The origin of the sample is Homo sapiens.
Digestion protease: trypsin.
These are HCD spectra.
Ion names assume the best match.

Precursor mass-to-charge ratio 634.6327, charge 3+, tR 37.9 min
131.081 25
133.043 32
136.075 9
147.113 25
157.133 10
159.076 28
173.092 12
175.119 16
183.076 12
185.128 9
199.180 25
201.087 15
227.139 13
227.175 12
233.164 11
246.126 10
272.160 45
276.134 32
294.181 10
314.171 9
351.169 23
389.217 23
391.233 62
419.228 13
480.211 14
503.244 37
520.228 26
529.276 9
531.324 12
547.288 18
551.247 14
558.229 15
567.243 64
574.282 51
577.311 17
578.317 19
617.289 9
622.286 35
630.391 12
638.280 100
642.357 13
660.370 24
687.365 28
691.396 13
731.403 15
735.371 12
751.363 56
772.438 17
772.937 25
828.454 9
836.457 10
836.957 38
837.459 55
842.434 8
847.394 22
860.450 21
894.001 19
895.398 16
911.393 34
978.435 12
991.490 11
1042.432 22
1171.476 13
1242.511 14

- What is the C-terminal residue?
  Lysine (K)

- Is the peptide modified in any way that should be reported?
  Yes, as follows: carbamidomethylation on C10 and oxidation on M16.

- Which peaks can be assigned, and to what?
  147.113 y1+ +K | 351.169 y3+ +GM[Oxidation] | 480.211 y4+ +E | 567.243 y5+ +S | 638.280 y6+ +A | 751.363 y7+ +L | 911.393 y8+ +C[Carbamidomethyl] | 1042.432 y9+ +M | 1171.476 y10+ +E | 1242.511 y11+ +A | 159.076 b2+ +SA | 272.160 b3+ +L | 419.228 b4+ +F | 547.288 b5+ +Q | 660.370 b6+ +L | 731.403 b7+ +A | 860.450 b8+ +E | 991.490 b9+ +M | 503.244 y5-CH4SO+ | 574.282 y6-CH4SO+ | 687.365 y7-CH4SO+ | 847.394 y8-CH4SO+ | 978.435 y9-CH4SO+ | 529.276 b5-H2O+ | 642.357 b6-H2O+ | 842.434 b8-H2O+ | 131.081 a2+ | 391.233 a4+ | 157.133 int(AL-CO) | 173.092 int(AE-CO) | 183.076 int(AE-H2O) | 185.128 int(AL) | 201.087 int(AE) | 276.134 int(FQ) | 314.171 int(LAE) | 389.217 int(LFQ) | 133.043 Imm-C(cam)

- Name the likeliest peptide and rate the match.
  - SALFQLAEMC[Carbamidomethyl]LASEGM[Oxidation]K, 99%

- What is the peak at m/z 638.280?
  The peak at m/z 638.280 is assigned to y6+, which represents the last 6 residues (ASEGMK), charge 1+.

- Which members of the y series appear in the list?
  y1, y3, y4, y5, y6, y7, y8, y9, y10 and y11.